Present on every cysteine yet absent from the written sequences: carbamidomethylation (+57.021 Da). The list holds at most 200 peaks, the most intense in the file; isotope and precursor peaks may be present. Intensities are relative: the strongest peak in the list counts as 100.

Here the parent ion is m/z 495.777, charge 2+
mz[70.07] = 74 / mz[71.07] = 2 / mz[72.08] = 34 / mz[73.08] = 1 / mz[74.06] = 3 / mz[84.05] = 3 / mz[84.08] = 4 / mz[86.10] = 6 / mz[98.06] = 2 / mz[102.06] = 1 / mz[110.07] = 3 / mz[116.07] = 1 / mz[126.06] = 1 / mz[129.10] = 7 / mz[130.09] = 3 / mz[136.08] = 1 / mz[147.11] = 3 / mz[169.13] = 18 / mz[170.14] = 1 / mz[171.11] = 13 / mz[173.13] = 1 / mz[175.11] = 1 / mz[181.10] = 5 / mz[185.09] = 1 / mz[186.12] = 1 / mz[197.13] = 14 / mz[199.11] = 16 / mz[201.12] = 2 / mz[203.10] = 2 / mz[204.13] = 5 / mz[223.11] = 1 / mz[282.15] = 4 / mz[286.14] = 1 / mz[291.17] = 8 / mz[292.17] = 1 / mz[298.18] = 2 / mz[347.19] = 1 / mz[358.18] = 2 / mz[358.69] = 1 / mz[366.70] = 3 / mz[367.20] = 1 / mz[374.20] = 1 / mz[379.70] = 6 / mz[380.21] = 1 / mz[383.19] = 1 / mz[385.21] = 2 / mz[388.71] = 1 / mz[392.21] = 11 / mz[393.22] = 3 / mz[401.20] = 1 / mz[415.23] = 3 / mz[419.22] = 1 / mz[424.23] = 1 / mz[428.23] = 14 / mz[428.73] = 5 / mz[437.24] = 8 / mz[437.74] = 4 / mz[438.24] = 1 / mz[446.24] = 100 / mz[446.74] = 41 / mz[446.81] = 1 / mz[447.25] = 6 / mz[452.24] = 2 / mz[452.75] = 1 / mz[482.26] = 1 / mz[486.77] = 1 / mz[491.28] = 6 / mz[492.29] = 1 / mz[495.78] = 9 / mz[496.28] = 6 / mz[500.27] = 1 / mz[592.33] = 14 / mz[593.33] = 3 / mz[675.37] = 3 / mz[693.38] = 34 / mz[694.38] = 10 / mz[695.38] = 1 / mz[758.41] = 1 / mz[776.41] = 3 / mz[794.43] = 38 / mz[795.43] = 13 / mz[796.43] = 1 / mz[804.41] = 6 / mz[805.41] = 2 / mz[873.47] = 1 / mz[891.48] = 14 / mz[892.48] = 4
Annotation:
y1: 147.11
y2: 204.13
y3: 291.17
y4: 392.21
y5: 491.28
y6: 592.33
y7: 693.38
y7 2+: 347.19
y8: 794.43
y9: 891.48
y9 2+: 446.24
b2: 197.13
b3: 298.18
b5: 500.27
y1-H2O: 129.10
y1-NH3: 130.09
y2-H2O: 186.12
y4-H2O: 374.20
y7-H2O: 675.37
y8-H2O 2+: 388.71
y9-H2O: 873.47
y9-H2O 2+: 437.24
b5-H2O: 482.26
a2: 169.13
parent-H2O 2+: 486.77
parent 2+: 495.78
internal PT-CO: 171.11
internal TV-CO: 173.13
internal TT-CO: 175.11
internal PT-H2O: 181.10
internal TT-H2O: 185.09
internal PT: 199.11
internal TV: 201.12
internal TT: 203.10
internal PTTT: 401.20
P immonium: 70.07
V immonium: 72.08
T immonium: 74.06
K-NH3 immonium: 84.08
P immonium isotope: 71.07
V immonium isotope: 73.08
a2 isotope: 170.14
y3 isotope: 292.17
y4 isotope: 393.22
y9-H2O 2+ isotope: 437.74
y9-H2O 2+ 2nd isotope: 438.24
y9 2+ isotope: 446.74
y9 2+ 2nd isotope: 447.25
y5 isotope: 492.29
parent 2+ isotope: 496.28
y6 isotope: 593.33
y7 isotope: 694.38
y7 2nd isotope: 695.38
y8 isotope: 795.43
y8 2nd isotope: 796.43
y9 isotope: 892.48
Proposed peptides:
1) VPTTTVTSGK (99%)
Mods: none | Theoretical neutral mass: 989.5393 Da | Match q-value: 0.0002 | Residues whose order the peaks leave open: none

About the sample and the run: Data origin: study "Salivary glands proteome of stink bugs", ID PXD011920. Comparative proteomics of salivary glands from two phytophagous stink bugs, the invasive brown marmorated stink bug and the native southern green stink bug, to characterise salivary proteins potentially involved in plant-insect interactions. Salivary glands were dissected from mature females of each species and analysed by LC-MS/MS. Sample conditions: material: salivary glands (mature females); extract: soluble protein, trypsin digest. The peptides result from digestion with trypsin. The peptides were measured on Q Exactive Plus.